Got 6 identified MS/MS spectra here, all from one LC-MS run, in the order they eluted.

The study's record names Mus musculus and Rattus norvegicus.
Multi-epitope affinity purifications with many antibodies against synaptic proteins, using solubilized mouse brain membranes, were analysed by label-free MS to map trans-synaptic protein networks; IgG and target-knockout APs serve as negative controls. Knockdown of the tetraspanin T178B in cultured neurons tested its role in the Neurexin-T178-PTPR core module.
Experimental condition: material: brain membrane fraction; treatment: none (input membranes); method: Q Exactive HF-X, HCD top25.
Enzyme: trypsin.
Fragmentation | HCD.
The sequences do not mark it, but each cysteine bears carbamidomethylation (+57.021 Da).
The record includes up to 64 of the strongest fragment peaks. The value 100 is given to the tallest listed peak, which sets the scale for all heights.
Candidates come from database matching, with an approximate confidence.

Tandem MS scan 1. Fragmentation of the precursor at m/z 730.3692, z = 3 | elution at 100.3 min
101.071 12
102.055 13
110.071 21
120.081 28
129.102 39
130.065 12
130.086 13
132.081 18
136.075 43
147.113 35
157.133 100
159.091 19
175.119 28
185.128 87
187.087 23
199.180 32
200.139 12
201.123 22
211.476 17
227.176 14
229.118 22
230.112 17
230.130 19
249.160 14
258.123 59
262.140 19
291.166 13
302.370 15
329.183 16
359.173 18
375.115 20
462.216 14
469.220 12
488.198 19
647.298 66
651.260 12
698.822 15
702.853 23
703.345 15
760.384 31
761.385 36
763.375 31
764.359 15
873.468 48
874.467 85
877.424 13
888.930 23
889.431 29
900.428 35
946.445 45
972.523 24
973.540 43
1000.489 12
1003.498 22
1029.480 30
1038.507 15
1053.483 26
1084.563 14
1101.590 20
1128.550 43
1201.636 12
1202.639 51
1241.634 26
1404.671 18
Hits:
  LAIDGSDIYIVEHGCATNIK, firm, 99%
Formula: C95H153N25O32S
Error: +1.1 ppm
Protein's organism: Mus musculus
Ions assigned: 102.06 (imm(E)), 110.07 (imm(H)), 129.10 (y1-18), 130.09 (y1-17), 136.08 (imm(Y)), 147.11 (y1), 157.13 (a2), 185.13 (b2), 329.18 (int TNI), 375.12 (int DGSD), 702.85 (y12^2), 703.35 (y12^2 iso1), 763.38 (y7), 888.93 (y16^2), 889.43 (y16^2 iso1), 900.43 (y8), 946.45 (y17^2), 1029.48 (y9), 1038.51 (y19^2), 1128.55 (y10), 1241.63 (y11), 1404.67 (y12)
Likely interfering peptide: AWTQVLLGQAEDK, 2+, precursor 729.88. Ions: 258.12 (b2), 262.14 (y2), 359.17 (b3), 462.22 (y4), 647.30 (y6), 760.38 (y7), 873.47 (y8), 972.52 (y9), 1201.64 (y11)

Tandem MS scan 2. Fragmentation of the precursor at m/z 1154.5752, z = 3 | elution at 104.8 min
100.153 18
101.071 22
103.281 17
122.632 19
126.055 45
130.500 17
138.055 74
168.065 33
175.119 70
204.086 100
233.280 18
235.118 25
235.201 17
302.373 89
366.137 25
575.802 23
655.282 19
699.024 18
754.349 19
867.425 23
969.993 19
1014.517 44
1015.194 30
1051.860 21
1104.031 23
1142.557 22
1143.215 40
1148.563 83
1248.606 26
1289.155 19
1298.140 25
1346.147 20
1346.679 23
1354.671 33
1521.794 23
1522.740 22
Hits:
  EYQPHVIVSTTGPNPFNTLTDRELEEYRR, good, 90%
Formula: C152H233N43O50
Error: +0.8 ppm
Ions assigned: 101.07 (imm(Q)), 175.12 (y1), 575.80 (y8^2), 655.28 (b5), 754.35 (b6), 867.43 (b7), 969.99 (y15^2), 1014.52 (y26^3), 1104.03 (y18^2), 1148.56 (precursor-18^3), 1248.61 (y21^2), 1298.14 (y22^2), 1346.68 (b24-18^2), 1354.67 (y23^2)

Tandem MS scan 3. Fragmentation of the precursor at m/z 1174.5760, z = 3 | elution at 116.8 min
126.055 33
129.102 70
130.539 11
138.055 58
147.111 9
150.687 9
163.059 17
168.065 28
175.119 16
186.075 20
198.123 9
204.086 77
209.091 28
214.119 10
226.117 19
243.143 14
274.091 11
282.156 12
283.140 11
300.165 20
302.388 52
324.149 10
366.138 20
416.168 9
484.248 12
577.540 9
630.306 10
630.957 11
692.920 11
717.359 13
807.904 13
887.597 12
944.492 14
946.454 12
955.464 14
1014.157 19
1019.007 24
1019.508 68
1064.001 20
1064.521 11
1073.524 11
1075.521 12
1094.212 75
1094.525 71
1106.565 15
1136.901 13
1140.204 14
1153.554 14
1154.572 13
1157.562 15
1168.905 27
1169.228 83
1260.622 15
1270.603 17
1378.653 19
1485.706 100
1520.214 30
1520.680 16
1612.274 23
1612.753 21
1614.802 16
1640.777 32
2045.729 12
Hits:
  NKGPSPVSSEGIKDFFSMKPEWENLNQSNVR, good, 90%
Formula: C154H237N43O50S
Error: +0.5 ppm
Ions assigned: 175.12 (y1), 226.12 (b2-17), 243.14 (b2), 282.16 (b3-18), 283.14 (b3-17), 300.17 (b3), 484.25 (b5), 630.31 (y10^2), 717.36 (y6), 944.49 (y8), 946.45 (b18-17^2), 1019.01 (b19^2), 1073.52 (y9), 1153.55 (b12), 1154.57 (b12 iso1), 1168.91 (precursor-17^3), 1169.23 (precursor-17^3 iso1), 1485.71 (y12)

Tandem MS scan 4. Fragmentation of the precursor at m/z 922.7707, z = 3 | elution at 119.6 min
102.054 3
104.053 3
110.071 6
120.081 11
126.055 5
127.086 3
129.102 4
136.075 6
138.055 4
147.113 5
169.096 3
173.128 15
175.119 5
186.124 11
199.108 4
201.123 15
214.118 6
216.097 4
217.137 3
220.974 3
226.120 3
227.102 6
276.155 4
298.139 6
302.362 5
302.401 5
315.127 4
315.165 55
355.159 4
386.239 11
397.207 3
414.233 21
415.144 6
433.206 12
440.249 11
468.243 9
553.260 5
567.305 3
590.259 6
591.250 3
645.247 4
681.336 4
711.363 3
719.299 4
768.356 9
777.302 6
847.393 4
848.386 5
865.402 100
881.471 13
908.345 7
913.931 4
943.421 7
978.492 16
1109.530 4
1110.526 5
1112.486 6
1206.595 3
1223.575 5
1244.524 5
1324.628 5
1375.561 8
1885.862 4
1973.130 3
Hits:
  SINVPEAGLPSDDFTNMLPSQNYEK, firm, 99%
Formula: C120H184N30O43S
Error: +1.8 ppm
Protein's organism: Mus musculus
Ions assigned: 102.05 (imm(E)), 104.05 (imm(M)), 120.08 (imm(F)), 129.10 (y1-18), 136.08 (imm(Y)), 147.11 (y1), 173.13 (a2), 186.12 (int NV-28), 199.11 (int PE-28), 201.12 (b2), 214.12 (int NV), 216.10 (int TN), 227.10 (int PE), 276.16 (y2), 298.14 (b3-17), 315.17 (b3), 355.16 (int PEAG), 386.24 (a4), 397.21 (b4-17), 414.23 (b4), 415.14 (int PSDD), 433.21 (y7^2), 468.24 (int PEAGL), 553.26 (y4), 590.26 (int PSQNY), 711.36 (b7), 719.30 (int PSQNYE), 768.36 (y6), 847.39 (y7-18), 848.39 (y7-17), 865.40 (y7), 881.47 (b9), 943.42 (y16^2), 1109.53 (y9), 1110.53 (y9 iso1), 1223.58 (y10), 1324.63 (y11)

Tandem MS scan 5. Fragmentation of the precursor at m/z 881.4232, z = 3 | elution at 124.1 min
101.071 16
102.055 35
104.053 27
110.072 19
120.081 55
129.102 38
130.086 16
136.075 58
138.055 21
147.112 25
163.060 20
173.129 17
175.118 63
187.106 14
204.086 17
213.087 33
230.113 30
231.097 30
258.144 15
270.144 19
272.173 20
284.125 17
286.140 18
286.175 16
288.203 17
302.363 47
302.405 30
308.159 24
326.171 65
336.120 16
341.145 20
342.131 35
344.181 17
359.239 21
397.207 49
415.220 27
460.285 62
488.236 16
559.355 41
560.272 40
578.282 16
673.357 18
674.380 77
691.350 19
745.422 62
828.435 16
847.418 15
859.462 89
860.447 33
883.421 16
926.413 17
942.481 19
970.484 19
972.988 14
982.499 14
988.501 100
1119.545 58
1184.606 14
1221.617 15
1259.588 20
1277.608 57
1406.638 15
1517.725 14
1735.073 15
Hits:
  ETLAYLSSLEEEGTMENADVTALR, firm, 99%
Formula: C111H180N28O44S
Error: +1.8 ppm
Protein's organism: Mus musculus
Ions assigned: 102.06 (a1), 104.05 (imm(M)), 136.08 (imm(Y)), 175.12 (y1), 213.09 (b2-18), 231.10 (b2), 286.14 (int ADV), 286.18 (int TLA), 288.20 (y2), 326.17 (b3-18), 344.18 (b3), 359.24 (y3), 397.21 (b4-18), 415.22 (b4), 460.29 (y4), 559.36 (y5), 560.27 (y10^2), 578.28 (b5), 673.36 (b6-18), 674.38 (y6), 745.42 (y7), 847.42 (b8-18), 859.46 (y8), 970.48 (y9-18), 988.50 (y9), 1119.55 (y10), 1259.59 (y12-18), 1277.61 (y12), 1406.64 (y13)

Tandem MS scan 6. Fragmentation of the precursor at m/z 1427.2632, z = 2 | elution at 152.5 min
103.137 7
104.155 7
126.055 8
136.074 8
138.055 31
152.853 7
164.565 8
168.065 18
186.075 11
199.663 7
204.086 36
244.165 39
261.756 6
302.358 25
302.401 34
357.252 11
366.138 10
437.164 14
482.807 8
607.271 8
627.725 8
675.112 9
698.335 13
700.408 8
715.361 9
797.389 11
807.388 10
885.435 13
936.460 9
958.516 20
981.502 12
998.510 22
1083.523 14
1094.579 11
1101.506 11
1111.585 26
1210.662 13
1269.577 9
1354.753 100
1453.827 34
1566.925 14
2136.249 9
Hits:
  SLGLTGYDFFWIVPSLVSGNTELIPK, good, 90%
Formula: C136H205N29O38
Error: +4.1 ppm
Ions assigned: 136.07 (imm(Y)), 244.17 (y2), 357.25 (y3), 437.16 (int TGYD), 700.41 (y6), 807.39 (b8), 936.46 (b9-18), 958.52 (y9), 1083.52 (b10-18), 1101.51 (b10), 1269.58 (b11-18), 1354.75 (y13), 1453.83 (y14), 1566.93 (y15)